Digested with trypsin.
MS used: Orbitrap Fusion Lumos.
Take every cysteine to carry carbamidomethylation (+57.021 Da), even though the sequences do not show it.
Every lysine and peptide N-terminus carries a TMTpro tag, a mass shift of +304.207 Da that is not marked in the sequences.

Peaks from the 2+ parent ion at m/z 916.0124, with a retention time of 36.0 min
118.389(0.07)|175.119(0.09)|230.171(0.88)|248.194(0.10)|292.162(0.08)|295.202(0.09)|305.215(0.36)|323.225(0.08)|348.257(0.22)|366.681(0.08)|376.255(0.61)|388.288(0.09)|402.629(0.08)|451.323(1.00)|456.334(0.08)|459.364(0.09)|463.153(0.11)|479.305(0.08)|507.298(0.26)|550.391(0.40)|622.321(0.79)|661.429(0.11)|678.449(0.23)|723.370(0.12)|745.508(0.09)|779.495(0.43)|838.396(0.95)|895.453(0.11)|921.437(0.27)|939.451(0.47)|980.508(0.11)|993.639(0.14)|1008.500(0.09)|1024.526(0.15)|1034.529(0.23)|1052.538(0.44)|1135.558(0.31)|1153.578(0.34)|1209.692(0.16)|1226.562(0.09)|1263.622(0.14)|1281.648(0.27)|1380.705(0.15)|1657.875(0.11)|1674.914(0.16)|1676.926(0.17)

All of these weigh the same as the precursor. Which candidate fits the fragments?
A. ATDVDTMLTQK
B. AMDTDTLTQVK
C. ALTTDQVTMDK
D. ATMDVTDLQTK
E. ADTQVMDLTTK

The answer is AMDTDTLTQVK, option B. Matched b and y fragment ions: 3 for A, 16 for B, 3 for C, 4 for D and 3 for E.

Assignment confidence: 99%
Ion assignments:
305.22 whole tag
348.26 a(1)
376.26 b(1)
451.32 y(1)
463.15 MDTD internal
479.31 a(2)
507.30 b(2)
550.39 y(2)
622.32 b(3)
661.43 y(3)-NH3
678.45 y(3)
723.37 b(4)
779.50 y(4)
838.40 b(5)
921.44 b(6)-H2O
939.45 b(6)
993.64 y(6)
1034.53 b(7)-H2O
1052.54 b(7)
1135.56 b(8)-H2O
1153.58 b(8)
1209.69 y(8)
1263.62 b(9)-H2O
1281.65 b(9)
1380.71 b(10)